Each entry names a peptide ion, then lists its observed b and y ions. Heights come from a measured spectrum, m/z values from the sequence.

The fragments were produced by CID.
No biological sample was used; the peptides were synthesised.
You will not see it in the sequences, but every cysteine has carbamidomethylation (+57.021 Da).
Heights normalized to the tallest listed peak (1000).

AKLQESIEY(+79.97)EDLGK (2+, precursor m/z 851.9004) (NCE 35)
313.223; 100 b3
317.218; 270 y3
432.245; 220 y4
441.282; 70 b4
467.184; 10 y7^2
523.726; 10 y8^2
561.288; 110 y5
567.242; 30 y9^2
570.325; 220 b5
571.760; 70 b9^2
631.763; 40 y10^2
636.281; 20 b10^2
657.357; 100 b6
693.795; 100 b11^2
695.792; 120 y11^2
750.337; 40 b12^2
752.334; 220 y12^2
770.441; 350 b7
778.848; 70 b13^2
804.318; 460 y6
816.382; 200 y13^2
899.483; 190 b8
933.360; 350 y7
1046.444; 360 y8
1133.476; 1000 y9
1142.513; 140 b9
1262.519; 370 y10
1271.556; 200 b10
1386.583; 560 b11
1390.577; 40 y11
1499.667; 330 b12
1503.661; 400 y12
1556.688; 110 b13

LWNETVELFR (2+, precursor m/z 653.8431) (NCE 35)
300.171; 280 b2
322.187; 120 y2
414.214; 60 b3
435.271; 130 y3
504.261; 20 y8^2
543.256; 120 b4
564.314; 340 y4
597.301; 150 y9^2
644.304; 280 b5
663.382; 230 y5
743.372; 80 b6
764.430; 360 y6
872.415; 40 b7
893.473; 230 y7
985.499; 70 b8
1007.516; 1000 y8
1132.567; 50 b9
1193.595; 10 y9

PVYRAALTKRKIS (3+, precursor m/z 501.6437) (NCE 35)
197.128; 114 b2
219.134; 23 y2
258.650; 45 b4^2
294.169; 45 b5^2
316.216; 205 y5^2
329.687; 205 b6^2
347.229; 45 y3
360.192; 45 b3
366.740; 227 y6^2
386.229; 114 b7^2
423.282; 136 y7^2
436.753; 91 b8^2
458.801; 114 y8^2
494.319; 23 y9^2
516.293; 23 b4
572.370; 68 y10^2
578.851; 114 b10^2
587.330; 114 b5
631.425; 227 y5
642.899; 568 b11^2
653.901; 1000 y11^2
658.367; 182 b6
699.441; 318 b12^2
703.436; 954 y12^2
732.473; 273 y6
771.451; 159 b7
845.557; 45 y7
872.499; 45 b8

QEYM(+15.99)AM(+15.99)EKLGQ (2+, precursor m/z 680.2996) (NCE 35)
204.098; 235 y2
258.108; 177 b2
287.663; 59 y5^2
317.182; 294 y3
361.181; 29 y6^2
421.172; 118 b3
445.277; 529 y4
470.217; 147 y8^2
522.212; 59 b8^2
551.749; 618 y9^2
568.207; 177 b4
574.320; 912 y5
578.754; 294 b9^2
607.265; 323 b10^2
616.270; 559 y10^2
639.244; 1000 b5
721.355; 353 y6
786.280; 88 b6
792.392; 353 y7
915.322; 118 b7
939.427; 118 y8
1043.417; 147 b8
1102.491; 323 y9
1156.501; 147 b9
1213.523; 235 b10
1231.533; 59 y10

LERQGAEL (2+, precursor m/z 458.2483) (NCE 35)
132.102; 30 y1
243.134; 540 b2
261.145; 90 y2
328.180; 50 b6^2
332.182; 40 y3
337.185; 20 y6^2
389.203; 20 y4
392.701; 1000 b7^2
399.235; 130 b3
401.706; 440 y7^2
517.262; 70 y5
527.294; 80 b4
584.315; 70 b5
655.352; 640 b6
673.363; 330 y6
784.395; 430 b7
802.405; 80 y7

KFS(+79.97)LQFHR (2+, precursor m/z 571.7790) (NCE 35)
175.119; 1000 y1
276.171; 400 b2
278.630; 80 b4^2
294.156; 140 y4^2
312.178; 370 y2
342.659; 850 b5^2
350.698; 60 y5^2
416.194; 170 b6^2
434.197; 90 y6^2
443.169; 210 b3
459.246; 500 y3
484.723; 220 b7^2
507.731; 410 y7^2
556.253; 610 b4
587.305; 170 y4
684.312; 150 b5
700.389; 410 y5
831.380; 30 b6
867.387; 170 y6
968.439; 110 b7
1014.456; 180 y7

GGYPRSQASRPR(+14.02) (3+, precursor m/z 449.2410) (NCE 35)
143.597; 20 y2^2
189.135; 290 y1
221.648; 90 y3^2
265.164; 140 y4^2
278.114; 180 b3
286.187; 700 y2
300.682; 150 y5^2
309.653; 20 b6^2
364.712; 170 y6^2
373.683; 50 b7^2
375.166; 60 b4
408.228; 700 y7^2
409.201; 120 b8^2
442.288; 130 y3
486.278; 150 y8^2
529.320; 140 y4
530.768; 600 b10^2
531.267; 260 b5
534.805; 1000 y9^2
579.294; 390 b11^2
600.358; 160 y5
616.336; 190 y10^2
618.299; 50 b6
644.847; 90 y11^2
746.358; 100 b7
815.448; 30 y7
817.395; 80 b8
904.427; 60 b9

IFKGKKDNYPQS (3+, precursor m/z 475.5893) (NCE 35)
234.108; 10 y2
261.160; 30 b2
331.161; 30 y3
389.255; 20 b3
409.250; 20 b7^2
426.198; 30 y7^2
446.276; 30 b4
466.272; 120 b8^2
547.803; 170 b9^2
574.371; 90 b5
582.804; 90 y10^2
596.330; 80 b10^2
656.338; 50 y11^2
660.359; 1000 b11^2

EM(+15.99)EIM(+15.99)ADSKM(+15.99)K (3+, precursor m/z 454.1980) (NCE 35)
255.141; 60 y4^2
312.655; 40 y5^2
348.173; 240 y6^2
421.691; 550 y7^2
422.243; 240 y3
478.233; 210 y8^2
534.223; 140 b9^2
542.754; 1000 y9^2
616.272; 20 y10^2
624.302; 10 y5
695.339; 10 y6

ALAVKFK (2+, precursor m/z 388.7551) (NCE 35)
147.113; 10 y1
185.128; 290 b2
256.166; 90 b3
294.181; 40 y2
296.694; 150 y5^2
353.237; 110 y6^2
355.234; 20 b4
422.276; 80 y3
521.345; 180 y4
592.382; 1000 y5
630.397; 30 b6
705.466; 10 y6

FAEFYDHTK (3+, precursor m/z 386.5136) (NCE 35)
147.113; 18 y1
193.113; 54 y3^2
219.113; 447 b2
248.160; 71 y2
250.627; 18 y4^2
332.158; 89 y5^2
348.155; 89 b3
405.693; 357 y6^2
470.214; 1000 y7^2
495.224; 54 b4
500.246; 179 y4
505.733; 946 y8^2
506.214; 696 b8^2
663.310; 143 y5
810.378; 107 y6

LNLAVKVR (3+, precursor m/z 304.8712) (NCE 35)
201.645; 10 y3^2
228.134; 80 b2
251.179; 20 y4^2
274.187; 20 y2
286.698; 70 y5^2
343.240; 360 y6^2
400.261; 1000 y7^2
402.282; 20 y3
412.255; 10 b4
501.351; 20 y4
572.388; 20 y5

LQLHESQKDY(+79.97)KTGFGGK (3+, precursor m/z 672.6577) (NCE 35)
242.150; 90 b2
261.156; 20 y3
355.234; 40 b3
408.224; 20 y4
465.246; 50 y5
469.213; 180 y8^2
482.764; 10 b8^2
492.293; 20 b4
526.726; 70 y9^2
540.278; 100 b9^2
566.293; 90 y6
590.774; 80 y10^2
621.336; 70 b5
654.803; 440 y11^2
694.388; 30 y7
698.319; 100 y12^2
708.367; 20 b6
725.840; 60 b11^2
762.840; 100 y13^2
776.364; 40 b12^2
804.875; 20 b13^2
831.370; 400 y14^2
836.426; 50 b7
887.912; 1000 y15^2
906.919; 40 b15^2
935.430; 70 b16^2
937.418; 70 y8
951.941; 20 y16^2
964.521; 20 b8
1052.445; 50 y9
1079.548; 30 b9
1180.540; 10 y10

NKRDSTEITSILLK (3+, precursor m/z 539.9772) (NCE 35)
187.144; 10 y3^2
243.145; 20 b2
257.640; 50 b4^2
260.197; 90 y2
301.156; 20 b5^2
337.726; 50 y6^2
351.680; 50 b6^2
373.281; 90 y3
394.268; 50 y7^2
399.246; 60 b3
416.201; 410 b7^2
458.789; 220 y8^2
472.743; 350 b8^2
486.365; 90 y4
509.313; 60 y9^2
514.273; 210 b4
523.267; 170 b9^2
552.829; 10 y10^2
566.783; 60 b10^2
573.397; 370 y5
601.305; 50 b5
610.343; 40 y11^2
623.325; 260 b11^2
674.445; 1000 y6
679.867; 390 b12^2
688.393; 190 y12^2
702.353; 80 b6
736.409; 210 b13^2
752.441; 50 y13^2
787.529; 420 y7
831.396; 150 b7
916.571; 130 y8
944.480; 50 b8
1017.619; 10 y9
1104.651; 20 y10